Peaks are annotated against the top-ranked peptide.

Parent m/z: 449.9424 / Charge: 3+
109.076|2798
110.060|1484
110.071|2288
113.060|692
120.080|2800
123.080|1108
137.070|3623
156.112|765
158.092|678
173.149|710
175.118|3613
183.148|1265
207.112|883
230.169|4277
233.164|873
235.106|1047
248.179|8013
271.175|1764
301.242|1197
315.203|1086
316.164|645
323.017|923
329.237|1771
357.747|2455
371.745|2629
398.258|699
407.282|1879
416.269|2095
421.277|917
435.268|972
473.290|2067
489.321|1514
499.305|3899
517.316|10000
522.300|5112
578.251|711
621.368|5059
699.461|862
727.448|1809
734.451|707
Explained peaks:
| m/z | ion |
|---|---|
| 175.12 | y(1)+ |
| 435.27 | y(3)+ |
| 522.30 | y(4)+ |
| 621.37 | y(5)+ |
| 734.45 | y(6)+ |
| 329.24 | b(1)+ |
| 416.27 | b(2)+ |
| 517.32 | b(3)+ |
| 727.45 | b(5)+ |
| 158.09 | y(1)-NH3+ |
| 271.18 | y(2)-NH3+ |
| 398.26 | b(2)-H2O+ |
| 499.31 | b(3)-H2O+ |
| 301.24 | a(1)+ |
| 489.32 | a(3)+ |
| 699.46 | a(5)+ |
| 207.11 | int(SF-CO) |
| 235.11 | int(SF) |
| 120.08 | immonium F |
| 230.17 | tag ion |
Peptide: [+229.1629]-VSTPIVSFIR, very high, 99%
Modifications: a TMT 6/10/11-plex tag on the N-terminus
Theoretical neutral mass: 1346.8125 Da
Precursor error: -5.3 ppm
Intensity explained: 58%
Bond coverage: 8 of 9
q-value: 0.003
Precursor neutral mass: 1346.805 Da
Stretches of unproven order: F8-I9

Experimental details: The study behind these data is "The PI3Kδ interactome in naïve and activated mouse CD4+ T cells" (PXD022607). Taxonomy: Mus musculus. Sample details: material: CD4+ T cell blasts; extract: streptavidin affinity purification; mixed: p110δ-AviTag vs control pull-down, unstimulated vs TCR-stimulated. Protein cleavage by trypsin. The fragmentation method was HCD, and the measurements were made on Q Exactive Plus.